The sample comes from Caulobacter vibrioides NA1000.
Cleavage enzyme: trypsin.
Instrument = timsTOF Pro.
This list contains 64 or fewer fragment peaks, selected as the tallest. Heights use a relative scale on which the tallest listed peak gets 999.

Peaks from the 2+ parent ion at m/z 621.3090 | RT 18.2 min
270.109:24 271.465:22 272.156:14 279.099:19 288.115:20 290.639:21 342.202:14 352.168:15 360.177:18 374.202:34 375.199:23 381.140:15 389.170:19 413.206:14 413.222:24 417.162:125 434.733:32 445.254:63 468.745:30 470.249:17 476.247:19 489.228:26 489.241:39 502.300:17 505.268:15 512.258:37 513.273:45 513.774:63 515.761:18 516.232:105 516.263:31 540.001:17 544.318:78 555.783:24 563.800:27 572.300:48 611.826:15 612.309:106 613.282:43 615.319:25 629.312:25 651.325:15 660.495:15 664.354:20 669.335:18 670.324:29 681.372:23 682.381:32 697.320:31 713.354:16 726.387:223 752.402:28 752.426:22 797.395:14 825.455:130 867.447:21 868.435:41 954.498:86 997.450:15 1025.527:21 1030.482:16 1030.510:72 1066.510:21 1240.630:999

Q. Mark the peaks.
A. 375.199: y3 | 512.258: y4 | 726.387: y6 | 825.455: y7 | 954.498: y8 | 1025.527: y9 | 513.273: y9²⁺ | 563.800: y10²⁺ | 288.115: b3 | 417.162: b4 | 516.232: b5 | 629.312: b6 | 468.745: y8-H2O²⁺ | 270.109: b3-H2O | 389.170: a4 | 612.309: prec-H2O²⁺ | 342.202: internal EVI

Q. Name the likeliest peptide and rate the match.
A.
1. DTAEVITHAER (99%)

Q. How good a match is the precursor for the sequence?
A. Using the theoretical m/z of 621.3097, one obtains an error of -1.1 ppm.

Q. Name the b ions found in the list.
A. b3, b4, b5 and b6.